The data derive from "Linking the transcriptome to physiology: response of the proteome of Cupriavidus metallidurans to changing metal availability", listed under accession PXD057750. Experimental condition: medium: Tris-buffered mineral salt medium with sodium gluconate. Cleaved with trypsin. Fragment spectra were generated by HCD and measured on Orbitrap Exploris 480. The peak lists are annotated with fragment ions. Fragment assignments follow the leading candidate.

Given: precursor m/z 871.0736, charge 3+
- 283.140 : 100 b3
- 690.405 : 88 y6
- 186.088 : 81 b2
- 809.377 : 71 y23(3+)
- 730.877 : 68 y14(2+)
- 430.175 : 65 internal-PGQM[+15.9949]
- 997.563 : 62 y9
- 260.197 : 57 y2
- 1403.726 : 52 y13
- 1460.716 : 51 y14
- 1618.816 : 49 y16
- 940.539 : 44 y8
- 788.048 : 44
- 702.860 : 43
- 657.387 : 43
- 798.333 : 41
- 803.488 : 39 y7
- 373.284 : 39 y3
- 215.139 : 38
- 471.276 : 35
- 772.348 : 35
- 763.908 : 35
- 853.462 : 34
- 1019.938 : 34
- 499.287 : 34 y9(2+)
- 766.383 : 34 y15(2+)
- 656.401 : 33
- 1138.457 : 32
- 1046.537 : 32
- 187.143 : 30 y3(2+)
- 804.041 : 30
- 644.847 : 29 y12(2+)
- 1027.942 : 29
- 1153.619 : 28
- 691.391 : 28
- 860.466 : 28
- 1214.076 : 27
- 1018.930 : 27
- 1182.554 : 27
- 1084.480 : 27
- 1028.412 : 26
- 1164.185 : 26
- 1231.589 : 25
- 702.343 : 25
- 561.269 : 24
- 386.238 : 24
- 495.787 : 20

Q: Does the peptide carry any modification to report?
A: Yes. On the peptide: oxidation on M6 and deamidation on N13.

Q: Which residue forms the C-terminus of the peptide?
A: Lysine, K.

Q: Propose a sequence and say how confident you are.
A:
1. ANPGQM[+15.9949]NYTSAGN[+0.9840]GSFGHLSTELLK (prob. 0.85)
2. ANP[+15.9949]GQMNYTSAGN[+0.9840]GSFGHLSTELLK (prob. 0.10)